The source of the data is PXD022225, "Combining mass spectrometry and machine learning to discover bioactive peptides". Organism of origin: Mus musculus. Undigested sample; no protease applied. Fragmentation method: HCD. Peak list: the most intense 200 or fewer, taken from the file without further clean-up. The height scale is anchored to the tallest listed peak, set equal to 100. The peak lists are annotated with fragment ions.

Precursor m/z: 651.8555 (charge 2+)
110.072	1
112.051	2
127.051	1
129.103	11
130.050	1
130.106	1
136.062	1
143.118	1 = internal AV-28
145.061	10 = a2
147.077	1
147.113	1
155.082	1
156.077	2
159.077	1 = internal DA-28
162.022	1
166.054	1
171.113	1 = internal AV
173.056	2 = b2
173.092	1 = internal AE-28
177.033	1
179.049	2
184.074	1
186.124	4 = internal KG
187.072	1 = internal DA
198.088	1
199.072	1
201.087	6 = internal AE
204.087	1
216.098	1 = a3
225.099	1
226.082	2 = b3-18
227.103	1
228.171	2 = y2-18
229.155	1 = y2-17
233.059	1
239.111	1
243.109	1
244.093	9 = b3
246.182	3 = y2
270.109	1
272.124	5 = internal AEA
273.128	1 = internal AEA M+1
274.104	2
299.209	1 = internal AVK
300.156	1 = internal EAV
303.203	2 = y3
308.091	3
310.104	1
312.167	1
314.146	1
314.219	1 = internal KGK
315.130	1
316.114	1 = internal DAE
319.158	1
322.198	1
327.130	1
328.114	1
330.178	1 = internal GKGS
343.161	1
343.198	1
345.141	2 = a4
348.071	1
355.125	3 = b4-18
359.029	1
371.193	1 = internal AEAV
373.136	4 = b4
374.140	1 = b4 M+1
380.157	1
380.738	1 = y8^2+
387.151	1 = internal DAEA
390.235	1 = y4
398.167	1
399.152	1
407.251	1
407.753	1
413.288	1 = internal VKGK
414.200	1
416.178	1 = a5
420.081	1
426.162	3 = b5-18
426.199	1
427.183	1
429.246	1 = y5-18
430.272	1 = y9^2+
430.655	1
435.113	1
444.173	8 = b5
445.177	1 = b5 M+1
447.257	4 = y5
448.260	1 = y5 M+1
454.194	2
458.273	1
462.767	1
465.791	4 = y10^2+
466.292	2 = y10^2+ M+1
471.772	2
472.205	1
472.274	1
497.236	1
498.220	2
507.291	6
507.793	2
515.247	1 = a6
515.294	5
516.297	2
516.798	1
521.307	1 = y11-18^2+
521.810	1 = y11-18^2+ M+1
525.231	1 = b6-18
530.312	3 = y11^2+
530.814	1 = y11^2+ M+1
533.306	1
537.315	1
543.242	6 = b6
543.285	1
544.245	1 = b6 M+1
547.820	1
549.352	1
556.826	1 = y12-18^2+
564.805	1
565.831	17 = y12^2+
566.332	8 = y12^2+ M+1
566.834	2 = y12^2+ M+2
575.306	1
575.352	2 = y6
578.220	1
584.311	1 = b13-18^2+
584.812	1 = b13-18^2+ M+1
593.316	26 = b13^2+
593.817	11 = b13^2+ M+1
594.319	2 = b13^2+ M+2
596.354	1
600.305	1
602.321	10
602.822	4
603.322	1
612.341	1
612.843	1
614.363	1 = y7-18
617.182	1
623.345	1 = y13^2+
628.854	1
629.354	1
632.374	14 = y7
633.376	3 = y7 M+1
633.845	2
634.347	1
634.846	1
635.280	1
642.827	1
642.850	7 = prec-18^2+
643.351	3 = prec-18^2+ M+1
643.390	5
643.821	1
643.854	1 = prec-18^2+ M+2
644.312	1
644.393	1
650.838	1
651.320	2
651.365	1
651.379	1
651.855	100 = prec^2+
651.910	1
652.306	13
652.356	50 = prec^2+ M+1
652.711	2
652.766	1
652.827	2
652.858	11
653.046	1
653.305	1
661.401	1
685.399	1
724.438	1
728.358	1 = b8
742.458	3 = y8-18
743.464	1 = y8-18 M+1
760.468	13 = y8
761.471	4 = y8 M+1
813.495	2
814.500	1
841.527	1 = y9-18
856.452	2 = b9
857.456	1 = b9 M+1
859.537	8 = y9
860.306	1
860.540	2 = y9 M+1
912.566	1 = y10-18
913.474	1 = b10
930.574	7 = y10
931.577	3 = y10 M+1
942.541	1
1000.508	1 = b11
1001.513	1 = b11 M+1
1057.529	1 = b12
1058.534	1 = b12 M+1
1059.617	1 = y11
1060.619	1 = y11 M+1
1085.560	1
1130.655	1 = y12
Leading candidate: GDAEAVKGKGSGKV
Estimated confidence: high
Alternatives: none found
Modifications: none; Chemical formula: C54H95N17O20; Monoisotopic mass: 1301.6939 Da; Error: +1.9 ppm; Backbone bonds with an ion: 13 of 13; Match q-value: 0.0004; Source protein: Legumain (Lgmn, O89017); Protein positions: 121-134; Taxon: Mus musculus; Order not shown by the fragments: none